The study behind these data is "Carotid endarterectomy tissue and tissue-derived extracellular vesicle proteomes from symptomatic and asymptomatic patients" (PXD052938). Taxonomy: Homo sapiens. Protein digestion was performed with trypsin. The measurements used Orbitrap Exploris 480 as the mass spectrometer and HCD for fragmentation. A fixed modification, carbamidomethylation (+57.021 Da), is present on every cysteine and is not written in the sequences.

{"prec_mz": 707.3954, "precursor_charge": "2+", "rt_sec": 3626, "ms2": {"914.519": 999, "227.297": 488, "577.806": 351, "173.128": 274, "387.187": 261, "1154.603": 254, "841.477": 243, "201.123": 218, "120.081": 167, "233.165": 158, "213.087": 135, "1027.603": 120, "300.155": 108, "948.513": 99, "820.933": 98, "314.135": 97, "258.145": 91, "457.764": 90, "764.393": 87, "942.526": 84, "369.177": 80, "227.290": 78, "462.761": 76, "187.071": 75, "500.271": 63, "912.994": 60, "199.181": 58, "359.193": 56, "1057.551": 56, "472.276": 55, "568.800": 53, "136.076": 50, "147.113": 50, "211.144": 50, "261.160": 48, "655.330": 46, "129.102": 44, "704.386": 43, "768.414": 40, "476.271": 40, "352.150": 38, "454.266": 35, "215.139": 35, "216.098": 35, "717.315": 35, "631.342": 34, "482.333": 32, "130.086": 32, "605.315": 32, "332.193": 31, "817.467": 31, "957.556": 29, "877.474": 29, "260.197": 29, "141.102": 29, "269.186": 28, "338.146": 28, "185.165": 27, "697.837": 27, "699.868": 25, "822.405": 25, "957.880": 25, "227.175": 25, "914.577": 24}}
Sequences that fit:
1) SLGEIPIVESEIK [0.99]
Mods: none
Mass error: -0.0 ppm
Intensity explained: 50%
Cleavages seen: 10 of 12
Taxon: Homo sapiens
Residues the ladder does not order: S1-L2, S10-E11
Peak identities: 914.519 y8, 173.128 a2, 387.187 b4, 1154.603 b11, 201.123 b2, 1027.603 y9, 300.155 internal LGE, 258.145 b3, 457.764 y8 2+, 369.177 b4-H2O, 187.071 internal GE, 500.271 b5, 359.193 a4, 472.276 a5, 147.113 y1, 211.144 internal IP, 655.330 internal PIVESE, 129.102 y1-H2O, 704.386 y6, 476.271 y4, 130.086 y1-NH3, 605.315 y5, 817.467 y7, 260.197 y2
Apparently also in the isolation window: LFPDTPLALDANK, 2+, precursor 707.88. Ions: 261.160 b2, 332.193 y3, 631.342 y6, 841.477 y8, 942.526 y9, 1057.551 y10